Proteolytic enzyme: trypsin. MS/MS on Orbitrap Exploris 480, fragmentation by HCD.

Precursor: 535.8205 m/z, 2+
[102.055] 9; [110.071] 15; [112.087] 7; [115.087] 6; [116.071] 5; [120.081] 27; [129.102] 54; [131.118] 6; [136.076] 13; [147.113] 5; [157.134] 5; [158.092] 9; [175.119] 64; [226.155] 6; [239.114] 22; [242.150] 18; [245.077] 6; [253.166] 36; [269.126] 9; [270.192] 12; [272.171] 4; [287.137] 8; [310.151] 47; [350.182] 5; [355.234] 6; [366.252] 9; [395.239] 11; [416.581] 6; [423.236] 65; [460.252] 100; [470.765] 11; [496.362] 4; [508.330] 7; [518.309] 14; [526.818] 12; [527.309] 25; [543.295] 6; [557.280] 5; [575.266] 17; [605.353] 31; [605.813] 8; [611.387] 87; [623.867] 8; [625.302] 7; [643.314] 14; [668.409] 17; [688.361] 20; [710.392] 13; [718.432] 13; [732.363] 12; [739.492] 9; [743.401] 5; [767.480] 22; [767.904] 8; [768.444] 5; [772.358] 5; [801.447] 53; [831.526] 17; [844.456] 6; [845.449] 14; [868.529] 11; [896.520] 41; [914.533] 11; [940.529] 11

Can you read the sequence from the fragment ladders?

Since the precursor at m/z 535.8205 has charge 2+, its neutral mass is 1069.626 Da.

y series, read from the C-terminus, starting from water plus a proton (19.018):
y1 175.119: +156.101 = R
y(n) 460.252: +285.133 = perhaps E + R, or V + W (order unknown)
y(n) 688.361: +228.109 = perhaps D + L/I, or E + V, or M + P (order unknown)
y(n) 801.447: +113.086 = L/I
From the final y ion to the whole peptide (MH+): 269.19 = perhaps L/I + R (order unknown)

b-ion ladder, read starting at the N-terminus, from a single proton (1.007):
b2 270.192: +269.185 = perhaps L/I + R (order unknown)
b4 496.362: +226.170 = perhaps L/I + L/I
b5 611.387: +115.025 = D
b6 668.409: +57.022 = G
b7 767.480: +99.071 = V
b8 896.520: +129.040 = E
Remainder from the last b ion to MH+ minus water: 156.10 = R

Joining the ladders at b 496.362 and y 688.361: 113.08 = L/I

Result: <269.185>LLDGVER, incomplete where a mass is shown. L is written for L/I.

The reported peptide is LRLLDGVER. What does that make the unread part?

The gap of 269.185 is LR, calculated 269.185.
The peptide's calculated mass is 1069.624 Da.

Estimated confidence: 99%
Ions assigned: immonium E 102.055, immonium R-17 112.087, y1-17 158.092, y1 175.119, b2-17 253.166, b2 270.192, y2-17 287.137, b3-17 366.252, y4 460.252, y8-17^2 470.765, b4 496.362, p-18^2 526.818, p-17^2 527.309, b5 611.387, b6 668.409, y6 688.361, b7 767.480, y7 801.447, a8 868.529, b8 896.520, y8-17 940.529